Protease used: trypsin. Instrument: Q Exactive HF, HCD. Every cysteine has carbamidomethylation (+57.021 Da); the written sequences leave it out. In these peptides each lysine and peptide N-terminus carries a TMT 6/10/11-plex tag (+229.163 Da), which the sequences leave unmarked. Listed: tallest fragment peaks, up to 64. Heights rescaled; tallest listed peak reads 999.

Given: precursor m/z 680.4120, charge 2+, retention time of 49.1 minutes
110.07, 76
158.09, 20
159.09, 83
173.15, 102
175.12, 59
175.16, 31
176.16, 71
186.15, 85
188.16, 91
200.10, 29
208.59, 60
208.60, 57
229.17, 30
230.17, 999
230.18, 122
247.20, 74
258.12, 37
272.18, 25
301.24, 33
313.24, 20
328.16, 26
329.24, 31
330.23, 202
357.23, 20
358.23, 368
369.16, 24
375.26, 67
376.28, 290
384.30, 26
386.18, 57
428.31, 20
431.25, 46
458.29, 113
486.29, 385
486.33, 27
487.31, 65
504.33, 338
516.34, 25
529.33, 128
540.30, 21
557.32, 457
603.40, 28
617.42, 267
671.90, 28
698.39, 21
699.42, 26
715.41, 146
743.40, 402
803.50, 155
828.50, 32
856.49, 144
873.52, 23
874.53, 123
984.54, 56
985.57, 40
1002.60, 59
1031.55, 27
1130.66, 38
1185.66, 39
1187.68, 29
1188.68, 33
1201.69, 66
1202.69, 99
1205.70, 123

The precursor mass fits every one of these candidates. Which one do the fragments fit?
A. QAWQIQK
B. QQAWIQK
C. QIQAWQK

Candidate B. Matched b and y ions by option: 8 for A, 12 for B and 6 for C.

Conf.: 0.99
Ion assignments: y1 = 376.28 | y2 = 504.33 | y3 = 617.42 | y4 = 803.50 | y5 = 874.53 | y6 = 1002.60 | b1 = 358.23 | b2 = 486.29 | b3 = 557.32 | b4 = 743.40 | b5 = 856.49 | b6 = 984.54 | y2-18 = 486.33 | y2-17 = 487.31 | y6-17 = 985.57 | b3-17 = 540.30 | a1 = 330.23 | a2 = 458.29 | a3 = 529.33 | a4 = 715.41 | a5 = 828.50 | p-17^2 = 671.90 | internal-QA = 200.10 | internal-AW = 258.12 | internal-QAW = 386.18 | imm W = 159.09 | intact tag = 230.17